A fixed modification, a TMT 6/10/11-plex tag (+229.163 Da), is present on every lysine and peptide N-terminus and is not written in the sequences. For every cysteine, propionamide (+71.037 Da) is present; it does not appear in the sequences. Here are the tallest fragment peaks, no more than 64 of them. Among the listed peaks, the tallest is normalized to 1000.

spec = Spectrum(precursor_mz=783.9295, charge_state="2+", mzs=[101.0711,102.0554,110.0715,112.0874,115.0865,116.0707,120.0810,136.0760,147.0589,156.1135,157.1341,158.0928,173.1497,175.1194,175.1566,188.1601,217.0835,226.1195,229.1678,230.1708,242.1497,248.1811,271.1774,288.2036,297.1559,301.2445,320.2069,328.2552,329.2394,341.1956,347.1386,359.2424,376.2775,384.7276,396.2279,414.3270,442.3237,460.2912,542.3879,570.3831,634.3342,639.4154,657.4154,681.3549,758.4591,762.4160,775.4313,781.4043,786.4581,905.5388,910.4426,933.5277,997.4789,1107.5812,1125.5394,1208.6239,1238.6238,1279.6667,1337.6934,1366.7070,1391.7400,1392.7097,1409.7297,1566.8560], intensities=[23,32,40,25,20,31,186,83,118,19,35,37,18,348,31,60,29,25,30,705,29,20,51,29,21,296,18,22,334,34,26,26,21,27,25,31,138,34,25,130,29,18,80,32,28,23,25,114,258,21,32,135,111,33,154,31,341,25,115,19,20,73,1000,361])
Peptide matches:
#1 VLQSEFCTAIR (confidence 0.99)
Mods: only the fixed ones
Error: +0.4 ppm
Share of listed intensity explained: 68%
Source protein: Protein lin-7 homolog A (Lin7a, Q8JZS0)
Position in protein: 56-66
Peak annotations:
m/z 175.1194: y1
m/z 288.2036: y2
m/z 359.2424: y3
m/z 460.2912: y4
m/z 634.3342: y5
m/z 781.4043: y6
m/z 910.4426: y7
m/z 997.4789: y8
m/z 1125.5394: y9
m/z 1238.6238: y10
m/z 329.2394: b1
m/z 442.3237: b2
m/z 570.3831: b3
m/z 657.4154: b4
m/z 786.4581: b5
m/z 933.5277: b6
m/z 1107.5812: b7
m/z 1208.6239: b8
m/z 1279.6667: b9
m/z 158.0928: y1-17
m/z 271.1774: y2-17
m/z 301.2445: a1
m/z 414.3270: a2
m/z 542.3879: a3
m/z 758.4591: a5
m/z 1566.8560: precursor
m/z 217.0835: int. SE
m/z 242.1497: int. LQ
m/z 347.1386: int. CTA
m/z 101.0711: imm Q
m/z 102.0554: imm E
m/z 112.0874: imm R-17
m/z 120.0810: imm F
m/z 230.1708: whole tag

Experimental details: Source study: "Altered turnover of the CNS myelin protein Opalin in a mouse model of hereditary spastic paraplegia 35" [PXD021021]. Species sampled: Mus musculus. Recorded for this sample: material: brain myelin; mixed conditions: wild type and FA2H knockout at 6, 13 and 17 months. Proteins were proteolysed with trypsin. Data acquired on LTQ Orbitrap Velos. The peak lists were processed by MaxQuant, which moves fragments of known charge to their 1+ m/z.